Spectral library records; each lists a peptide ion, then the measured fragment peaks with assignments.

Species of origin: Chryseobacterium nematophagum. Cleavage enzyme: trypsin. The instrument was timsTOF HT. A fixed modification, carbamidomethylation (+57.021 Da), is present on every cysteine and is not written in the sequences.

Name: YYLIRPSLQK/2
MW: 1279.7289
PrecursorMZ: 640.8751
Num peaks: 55
257.16 1 y2-H2O
258.14 2 y2-NH3
275.17 2 y2
299.14 14 a2
299.15 2
327.13 6 b2
388.25 1 y3
440.22 4 b3
550.83 2 y9-NH3(2+)
554.34 1
555.32 1 y5-NH3
559.34 4 y9(2+)
567.36 2
572.34 5 y5
623.34 1
631.87 1 precursor-H2O(2+)
667.43 1
680.44 2
695.42 3
709.41 4 b5
710.42 6 y6-H2O
713.42 1
728.44 10 y6
808.49 2
808.50 2
808.52 2
816.53 1
824.49 2 y7-NH3
824.50 3
824.53 1
826.51 2
841.53 17 y7
864.48 2
893.49 2 b7
936.60 2 y8-H2O
937.58 7 y8-NH3
954.61 28 y8
954.61 5
956.63 2
971.57 2
978.57 3
978.58 5 a8
1006.57 7 b8
1023.60 2
1100.66 1 y9-NH3
1106.64 2 a9
1109.62 1
1117.68 3 y9
1118.67 7
1134.63 8 b9
1134.64 2
1135.66 2
1263.72 10
1279.67 2
1280.74 100 precursor
Assignment confidence: very high, 99%

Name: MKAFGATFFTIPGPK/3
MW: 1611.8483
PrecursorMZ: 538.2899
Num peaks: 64
244.16 4 y2
245.17 2
276.14 3
301.19 14 y3
321.18 3
347.17 3 internal AFGA
359.17 3
380.24 6
398.24 100 y4
430.22 5
448.22 3
478.25 4 b4
491.26 3
503.25 3
503.27 3
508.25 3
511.32 17 y5
515.26 4
534.27 8
541.27 3
546.31 3
559.31 4 y11-H2O(2+)
560.30 2
561.29 7
576.31 5
576.32 3
604.30 3
606.30 6 b6
606.32 8
612.33 4
612.37 55 y6
613.36 4
622.35 3
624.34 3
663.33 4
678.36 5
689.33 2
689.35 28 b7-H2O
690.34 10
707.36 36 b7
723.38 7
732.40 3 y14-H2O(2+)
741.43 6 y7-H2O
742.42 7 y7-NH3
750.39 5
753.37 3
759.44 81 y7
761.43 3
765.37 3
791.39 3
808.42 3
810.39 3
826.44 5
836.41 8 b8-H2O
836.42 6
838.41 2
854.42 19 b8
888.50 6 y8-H2O
906.51 16 y8
908.49 3
917.47 4
928.49 3
1001.49 3 b9
1084.53 5 b10-H2O
Assignment confidence: very high, 99%

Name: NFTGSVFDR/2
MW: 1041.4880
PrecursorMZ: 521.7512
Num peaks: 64
234.12 3 a2
245.09 2 b2-NH3
254.11 1
279.10 2
291.16 2
328.13 2
346.14 1 b3-NH3
363.17 1
372.22 2
378.16 7
420.19 4 b4
422.21 5
428.25 1
437.22 5 y3
468.28 1
474.71 1
484.21 2
489.20 1 b5-H2O
495.72 4
497.17 2
503.73 3
505.22 2
508.21 3
536.28 6 y4
536.30 2
537.23 6
537.24 4
539.23 2
585.30 2
601.32 4
614.38 1
614.39 9
615.41 2
623.32 9 y5
624.31 2
662.34 1 y6-H2O
663.33 2
680.34 61 y6
682.28 2
700.30 31
713.36 2
727.47 3
730.38 12
738.35 1
763.36 4
763.38 10 y7-H2O
764.44 1
767.43 2
781.35 3
781.38 100 y7
791.37 4
799.37 35
800.39 2
827.43 2
829.46 2
910.40 4
910.44 2 y8-H2O
920.43 2
928.41 20
928.46 2 y8
938.44 15
938.46 6
1006.47 4
1041.63 3
Assignment confidence: very high, 99%

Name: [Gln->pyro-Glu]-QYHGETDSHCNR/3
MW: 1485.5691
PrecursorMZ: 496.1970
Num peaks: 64
337.65 2
384.17 7 a3
398.83 3
399.17 2
404.83 8 y10(3+)
412.16 8 b3
445.18 2 y7(2+)
449.19 28 y3
451.19 4
459.18 4 y11(3+)
469.18 4 b4
484.20 2
490.19 12 precursor-H2O(3+)
505.70 4
520.21 3
540.20 3
541.21 3
570.23 5 a5
585.71 3
586.25 17 y4
586.27 3
598.22 3
598.23 11 b5
627.24 5
653.27 2
655.27 2 y5-H2O
656.25 2 y5-NH3
656.74 3 b11(2+)
657.28 2
673.28 23 y5
674.28 2
681.27 7 b6-H2O
699.27 6 b6
788.31 6 y6
795.29 2
814.27 2
814.30 23 b7
821.40 2
871.34 4
871.35 2 y7-H2O
883.33 4 b8-H2O
889.36 6
889.36 5 y7
890.36 7
901.33 7 b8
967.35 2
992.21 2
992.48 2
1038.38 2 b9
1040.41 4
1057.40 8 y9-H2O
1057.42 8
1075.43 39 y9
1170.47 5
1198.42 3 b10
1212.48 13 y10
1294.64 2
1330.48 5
1382.69 2
1468.58 11
1470.57 8
1485.64 2
1486.58 100 precursor
1488.74 4
Assignment confidence: very high, 99%